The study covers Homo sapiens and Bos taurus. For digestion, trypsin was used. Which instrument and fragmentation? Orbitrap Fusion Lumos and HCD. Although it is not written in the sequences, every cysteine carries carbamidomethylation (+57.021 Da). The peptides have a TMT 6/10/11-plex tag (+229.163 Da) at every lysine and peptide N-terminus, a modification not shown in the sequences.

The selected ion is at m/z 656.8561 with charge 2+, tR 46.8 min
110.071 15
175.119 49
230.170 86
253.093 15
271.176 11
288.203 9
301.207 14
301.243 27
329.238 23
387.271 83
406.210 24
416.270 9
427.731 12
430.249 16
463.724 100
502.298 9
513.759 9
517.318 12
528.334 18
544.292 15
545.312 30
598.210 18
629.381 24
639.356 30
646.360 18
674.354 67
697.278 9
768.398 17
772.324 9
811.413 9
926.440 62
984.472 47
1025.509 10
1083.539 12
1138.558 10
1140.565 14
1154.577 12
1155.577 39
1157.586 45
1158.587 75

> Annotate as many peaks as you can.
y1 = 175.119, y2 = 288.203, y3 = 387.271, y4 = 502.298, y5 = 639.356, y6 = 768.398, y8 = 984.472, b1 = 329.238, b2 = 416.270, b3 = 545.312, b4 = 674.354, b5 = 811.413, b5++ = 406.210, b6 = 926.440, b6++ = 463.724, b7 = 1025.509, y2-NH3 = 271.176, a1 = 301.243, a3 = 517.318, a4 = 646.360, internal HD = 253.093, immonium H = 110.071, cleaved tag = 230.170

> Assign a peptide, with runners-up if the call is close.
  VSEEHDVLR: 99%